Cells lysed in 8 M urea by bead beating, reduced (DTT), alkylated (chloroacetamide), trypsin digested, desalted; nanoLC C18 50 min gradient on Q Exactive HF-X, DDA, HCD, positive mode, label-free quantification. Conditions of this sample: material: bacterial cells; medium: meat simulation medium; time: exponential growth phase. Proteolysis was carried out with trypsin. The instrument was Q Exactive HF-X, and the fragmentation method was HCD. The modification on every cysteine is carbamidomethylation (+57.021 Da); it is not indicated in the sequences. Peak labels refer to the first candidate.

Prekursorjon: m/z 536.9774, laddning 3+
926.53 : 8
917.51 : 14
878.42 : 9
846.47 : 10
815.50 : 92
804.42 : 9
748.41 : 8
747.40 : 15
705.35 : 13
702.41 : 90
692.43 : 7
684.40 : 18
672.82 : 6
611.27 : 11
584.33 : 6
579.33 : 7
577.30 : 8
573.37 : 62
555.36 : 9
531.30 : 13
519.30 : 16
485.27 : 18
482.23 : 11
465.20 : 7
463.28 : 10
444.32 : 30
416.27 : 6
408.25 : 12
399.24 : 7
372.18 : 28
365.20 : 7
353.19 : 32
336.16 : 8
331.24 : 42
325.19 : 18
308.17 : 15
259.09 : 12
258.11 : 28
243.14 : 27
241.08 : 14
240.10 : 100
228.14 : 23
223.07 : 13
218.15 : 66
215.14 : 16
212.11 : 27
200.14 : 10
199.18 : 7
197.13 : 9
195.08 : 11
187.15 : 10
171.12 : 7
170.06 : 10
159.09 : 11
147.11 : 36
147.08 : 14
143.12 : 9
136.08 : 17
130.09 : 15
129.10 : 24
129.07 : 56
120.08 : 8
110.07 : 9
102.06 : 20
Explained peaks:
mz,ion
147.11,y1
218.15,y2
705.35,y7
804.42,y8
917.51,y9
584.33,y11²⁺
748.41,y14²⁺
215.14,b2
579.33,b5
129.10,y1-H2O
130.09,y1-NH3
200.14,y2-H2O
197.13,b2-H2O
187.15,a2
102.06,imm(E)
110.07,imm(H)
Match: LTVQHILVADEATAK
Est. probability: 99%
Next best: none close
Chemical formula: C71H121N19O23
Error: +13.7 ppm
Explained intensity: 21%
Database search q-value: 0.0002
From protein: Foldase protein PrsA (prsA, A0AAW9K647)
Protein positions: 139-153
Observed mass: 1607.910 Da
Order not fixed by the main ion series: V3-Q4, A9-T13